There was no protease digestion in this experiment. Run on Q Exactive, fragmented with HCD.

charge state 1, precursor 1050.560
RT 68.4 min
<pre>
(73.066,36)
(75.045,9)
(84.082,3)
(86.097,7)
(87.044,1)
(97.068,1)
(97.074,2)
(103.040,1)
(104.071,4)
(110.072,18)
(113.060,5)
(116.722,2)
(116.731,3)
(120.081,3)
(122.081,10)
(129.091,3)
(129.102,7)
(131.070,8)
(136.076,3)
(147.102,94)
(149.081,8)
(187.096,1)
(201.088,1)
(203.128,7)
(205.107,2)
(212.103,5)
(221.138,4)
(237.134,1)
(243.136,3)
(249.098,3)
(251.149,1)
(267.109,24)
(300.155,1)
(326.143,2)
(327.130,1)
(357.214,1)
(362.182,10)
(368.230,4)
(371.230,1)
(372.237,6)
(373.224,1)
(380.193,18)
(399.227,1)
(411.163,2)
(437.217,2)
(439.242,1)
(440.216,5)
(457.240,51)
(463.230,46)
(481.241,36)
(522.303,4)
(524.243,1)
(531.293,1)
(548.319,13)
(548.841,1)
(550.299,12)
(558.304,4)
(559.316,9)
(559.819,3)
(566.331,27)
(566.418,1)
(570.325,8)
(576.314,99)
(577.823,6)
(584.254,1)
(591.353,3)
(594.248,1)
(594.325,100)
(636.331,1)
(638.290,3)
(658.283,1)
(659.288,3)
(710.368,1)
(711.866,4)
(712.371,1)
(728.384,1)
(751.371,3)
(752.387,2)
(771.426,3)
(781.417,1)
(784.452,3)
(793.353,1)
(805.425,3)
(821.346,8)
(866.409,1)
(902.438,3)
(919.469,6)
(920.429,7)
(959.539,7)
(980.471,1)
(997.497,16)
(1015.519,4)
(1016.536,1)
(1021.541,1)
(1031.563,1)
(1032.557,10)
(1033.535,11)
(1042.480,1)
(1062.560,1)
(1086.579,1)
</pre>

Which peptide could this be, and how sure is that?
HELTIPNNL
Confidence in the match: 0.99
Also possible: none in contention

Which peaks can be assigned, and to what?
86.097 -> L/I immonium | 110.072 -> H immonium | 212.103 -> internal PN | 243.136 -> internal EL | 267.109 -> b2 | 326.143 -> internal PNN | 380.193 -> b3 | 440.216 -> y4-17 | 457.240 -> y4 | 463.230 -> b4-18 | 481.241 -> b4 | 566.331 -> a5 | 570.325 -> y5 | 576.314 -> b5-18 | 594.325 -> b5 | 784.452 -> y7 | 805.425 -> b7 | 902.438 -> b8-17 | 919.469 -> b8 | 1032.557 -> p-18 | 1033.535 -> p-17